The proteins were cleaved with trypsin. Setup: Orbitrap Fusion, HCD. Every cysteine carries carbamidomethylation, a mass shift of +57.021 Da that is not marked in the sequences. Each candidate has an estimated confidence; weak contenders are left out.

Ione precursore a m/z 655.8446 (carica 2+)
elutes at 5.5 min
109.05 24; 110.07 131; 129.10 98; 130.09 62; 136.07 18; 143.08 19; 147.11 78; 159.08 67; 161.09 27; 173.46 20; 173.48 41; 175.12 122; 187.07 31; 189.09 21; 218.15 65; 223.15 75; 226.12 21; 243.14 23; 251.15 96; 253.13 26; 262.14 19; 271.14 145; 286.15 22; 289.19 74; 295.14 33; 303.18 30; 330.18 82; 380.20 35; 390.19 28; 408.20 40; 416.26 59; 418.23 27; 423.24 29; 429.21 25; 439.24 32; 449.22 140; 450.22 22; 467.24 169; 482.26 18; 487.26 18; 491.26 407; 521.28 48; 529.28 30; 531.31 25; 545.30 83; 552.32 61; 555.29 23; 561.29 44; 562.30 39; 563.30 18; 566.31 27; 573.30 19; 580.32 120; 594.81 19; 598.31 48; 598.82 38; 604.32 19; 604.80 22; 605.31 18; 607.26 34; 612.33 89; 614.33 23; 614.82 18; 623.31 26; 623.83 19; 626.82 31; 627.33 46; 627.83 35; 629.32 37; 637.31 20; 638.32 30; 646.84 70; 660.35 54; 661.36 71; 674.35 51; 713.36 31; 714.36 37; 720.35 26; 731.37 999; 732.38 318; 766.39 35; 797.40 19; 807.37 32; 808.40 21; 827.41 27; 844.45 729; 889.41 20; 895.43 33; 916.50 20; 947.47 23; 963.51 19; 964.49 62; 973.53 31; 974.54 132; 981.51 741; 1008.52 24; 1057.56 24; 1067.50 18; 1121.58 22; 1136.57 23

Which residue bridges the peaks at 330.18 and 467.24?
The two peaks differ by 137.06; this matches histidine (H), residue mass 137.06.

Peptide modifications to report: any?
Yes, specifically a diglycine remnant of ubiquitin on K2.

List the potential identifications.
SK(gg)HLGEELQR, probability 99%

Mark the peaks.
175.12 = y1, 303.18 = y2, 416.26 = y3, 545.30 = y4, 674.35 = y5, 731.37 = y6, 844.45 = y7, 981.51 = y8, 491.26 = y8++, 612.33 = y9++, 330.18 = b2, 467.24 = b3, 580.32 = b4, 766.39 = b6, 895.43 = b7, 1008.52 = b8, 1136.57 = b9, 286.15 = y2-NH3, 713.36 = y6-H2O, 963.51 = y8-H2O, 964.49 = y8-NH3, 482.26 = y8-H2O++, 449.22 = b3-H2O, 562.30 = b4-H2O, 563.30 = b4-NH3, 439.24 = a3, 552.32 = a4, 646.84 = precursor-H2O++, 159.08 = internal GE-CO, 187.07 = internal GE, 223.15 = internal HL-CO, 251.15 = internal HL, 380.20 = internal K(gg)H, 110.07 = immonium H